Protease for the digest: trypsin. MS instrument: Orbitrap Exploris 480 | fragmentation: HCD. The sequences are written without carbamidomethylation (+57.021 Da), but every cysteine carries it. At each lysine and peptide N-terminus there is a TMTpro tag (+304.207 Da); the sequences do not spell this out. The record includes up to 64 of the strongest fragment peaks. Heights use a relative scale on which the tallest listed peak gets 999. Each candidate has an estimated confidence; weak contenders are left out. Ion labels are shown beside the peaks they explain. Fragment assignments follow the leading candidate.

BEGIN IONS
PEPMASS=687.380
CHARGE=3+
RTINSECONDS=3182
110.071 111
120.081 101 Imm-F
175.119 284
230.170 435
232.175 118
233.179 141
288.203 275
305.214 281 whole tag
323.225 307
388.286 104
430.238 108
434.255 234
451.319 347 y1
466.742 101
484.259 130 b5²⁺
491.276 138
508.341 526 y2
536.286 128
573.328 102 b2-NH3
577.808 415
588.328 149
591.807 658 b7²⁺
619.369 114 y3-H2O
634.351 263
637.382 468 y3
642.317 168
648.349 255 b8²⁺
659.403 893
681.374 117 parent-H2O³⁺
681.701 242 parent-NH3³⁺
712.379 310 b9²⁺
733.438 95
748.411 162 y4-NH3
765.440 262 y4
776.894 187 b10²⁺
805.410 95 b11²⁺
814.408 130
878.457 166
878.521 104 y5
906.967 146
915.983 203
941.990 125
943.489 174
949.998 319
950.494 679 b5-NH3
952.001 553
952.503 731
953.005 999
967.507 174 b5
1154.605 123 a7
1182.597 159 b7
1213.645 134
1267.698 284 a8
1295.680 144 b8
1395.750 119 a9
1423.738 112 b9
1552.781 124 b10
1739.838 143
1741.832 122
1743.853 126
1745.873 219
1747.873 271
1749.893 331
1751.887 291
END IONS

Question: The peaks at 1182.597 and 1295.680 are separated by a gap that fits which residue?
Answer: The match is leucine or isoleucine (L/I): gap 113.083, residue mass 113.084.

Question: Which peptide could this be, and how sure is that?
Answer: REFTESQLQEGK, probability 99%

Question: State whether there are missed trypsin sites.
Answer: Cleavage was missed after R1, for a total of 1.

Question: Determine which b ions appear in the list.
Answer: b5, b7, b8, b9, b10 and b11.